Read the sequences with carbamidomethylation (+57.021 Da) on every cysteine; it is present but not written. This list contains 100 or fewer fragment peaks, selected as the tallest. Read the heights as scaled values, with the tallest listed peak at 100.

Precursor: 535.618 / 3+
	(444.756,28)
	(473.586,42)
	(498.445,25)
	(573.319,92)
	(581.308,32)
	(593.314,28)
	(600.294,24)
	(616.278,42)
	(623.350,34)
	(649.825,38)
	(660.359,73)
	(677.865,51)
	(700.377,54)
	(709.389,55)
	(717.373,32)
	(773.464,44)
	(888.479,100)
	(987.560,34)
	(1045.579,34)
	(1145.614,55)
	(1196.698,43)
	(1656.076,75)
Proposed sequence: MGATVTGVDAVDKNVK
Confidence: 90%
Formula: C67H117N19O24S; Explained intensity: 45%; Backbone bonds with an ion: 4 of 15; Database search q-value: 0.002; Protein: Ubiquinone biosynthesis O-methyltransferase, mitochondrial (COQ3, O49354); Location: 152-167
Assignments: 888.479 (y8), 573.319 (y11^2), 1145.614 (y11), 700.377 (y14-17^2), 773.464 (y7), 987.560 (y9), 717.373 (b8), 444.756 (y8^2), 600.294 (b7-18)

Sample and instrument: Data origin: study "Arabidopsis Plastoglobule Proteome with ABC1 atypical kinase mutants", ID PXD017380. The sample analysed here came from Arabidopsis thaliana. Conditions of this sample: strain: Col-0; time: 2.5 weeks growth; medium: soil, 16 hour photoperiod. The enzyme used for digestion was trypsin. The instrument in this experiment was Q Exactive.